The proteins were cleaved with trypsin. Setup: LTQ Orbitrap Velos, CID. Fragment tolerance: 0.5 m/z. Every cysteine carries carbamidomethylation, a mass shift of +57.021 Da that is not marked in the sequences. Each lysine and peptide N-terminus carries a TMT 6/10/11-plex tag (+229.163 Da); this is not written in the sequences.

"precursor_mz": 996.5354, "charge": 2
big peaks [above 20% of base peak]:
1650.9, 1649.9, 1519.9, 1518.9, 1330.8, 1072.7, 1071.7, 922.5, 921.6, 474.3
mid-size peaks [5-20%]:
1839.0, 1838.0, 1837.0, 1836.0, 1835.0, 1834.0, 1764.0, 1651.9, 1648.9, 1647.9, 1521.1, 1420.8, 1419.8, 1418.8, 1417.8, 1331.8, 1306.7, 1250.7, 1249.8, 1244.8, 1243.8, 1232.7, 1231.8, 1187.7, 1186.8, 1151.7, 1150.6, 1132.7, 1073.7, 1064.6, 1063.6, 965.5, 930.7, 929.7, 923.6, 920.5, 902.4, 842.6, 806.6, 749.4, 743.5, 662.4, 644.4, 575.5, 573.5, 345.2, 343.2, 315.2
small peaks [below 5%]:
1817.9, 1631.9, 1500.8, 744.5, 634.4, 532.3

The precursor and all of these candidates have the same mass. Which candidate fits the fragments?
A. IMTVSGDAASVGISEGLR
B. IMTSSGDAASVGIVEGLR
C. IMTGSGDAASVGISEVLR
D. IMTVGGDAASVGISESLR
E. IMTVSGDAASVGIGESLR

B = IMTSSGDAASVGIVEGLR. b and y ions matched to peaks: 10 for A, 26 for B, 7 for C, 9 for D and 8 for E.

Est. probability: 99%
Peaks accounted for:
* 345.2 = y3
* 573.5 = y5
* 743.5 = y7
* 842.6 = y8
* 929.7 = y9
* 1071.7 = y11
* 1186.8 = y12
* 1243.8 = y13
* 1330.8 = y14
* 1417.8 = y15
* 1649.9 = y17
* 343.2 = b1
* 575.5 = b3
* 662.4 = b4
* 749.4 = b5
* 806.6 = b6
* 921.6 = b7
* 1063.6 = b9
* 1150.6 = b10
* 1249.8 = b11
* 1306.7 = b12
* 1419.8 = b13
* 1647.9 = b15
* 1817.9 = b17
* 1631.9 = y17-H2O
* 644.4 = b4-H2O
* 1132.7 = b10-H2O
* 1231.8 = b11-H2O
* 315.2 = a1
* 634.4 = a4
* 474.3 = y4 or b2
* 1518.9 = y16 or b14
* 744.5 = y7 isotope
* 922.5 = b7 isotope
* 1064.6 = b9 isotope
* 1072.7 = y11 isotope
* 1151.7 = b10 isotope
* 1244.8 = y13 isotope
* 1250.7 = b11 isotope
* 1331.8 = y14 isotope
* 1418.8 = y15 isotope
* 1420.8 = b13 isotope
* 1648.9 = b15 isotope
* 1650.9 = y17 isotope